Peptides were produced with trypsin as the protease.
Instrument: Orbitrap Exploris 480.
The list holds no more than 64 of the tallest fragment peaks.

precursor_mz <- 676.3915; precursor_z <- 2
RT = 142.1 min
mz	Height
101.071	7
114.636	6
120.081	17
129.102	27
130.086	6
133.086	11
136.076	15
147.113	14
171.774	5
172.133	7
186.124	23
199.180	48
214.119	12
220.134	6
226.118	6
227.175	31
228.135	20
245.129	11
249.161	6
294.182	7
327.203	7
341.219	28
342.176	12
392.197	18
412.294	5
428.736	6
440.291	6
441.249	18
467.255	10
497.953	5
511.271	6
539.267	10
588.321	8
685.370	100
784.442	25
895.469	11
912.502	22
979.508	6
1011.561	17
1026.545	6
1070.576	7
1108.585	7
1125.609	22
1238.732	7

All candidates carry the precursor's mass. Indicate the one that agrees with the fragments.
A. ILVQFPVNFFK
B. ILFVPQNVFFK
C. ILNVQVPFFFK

C (ILNVQVPFFFK). Matching the b and y ions to the spectrum gives 6 for A, 5 for B and 12 for C.

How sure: confident
Peak assignments: 147.113: y(1)+; 294.182: y(2)+; 441.249: y(3)+; 588.321: y(4)+; 685.370: y(5)+; 784.442: y(6)+; 912.502: y(7)+; 1011.561: y(8)+; 1125.609: y(9)+; 227.175: b(2)+; 341.219: b(3)+; 440.291: b(4)+; 129.102: y(1)-H2O+; 130.086: y(1)-NH3+; 895.469: y(7)-NH3+; 1108.585: y(9)-NH3+; 199.180: a(2)+; 412.294: a(4)+; 186.124: internal NV-CO; 214.119: internal NV; 228.135: internal LN; 245.129: internal PF; 327.203: internal LNV; 342.176: internal NVQ; 392.197: internal PFF; 539.267: internal PFFF; 101.071: Q immonium; 120.081: F immonium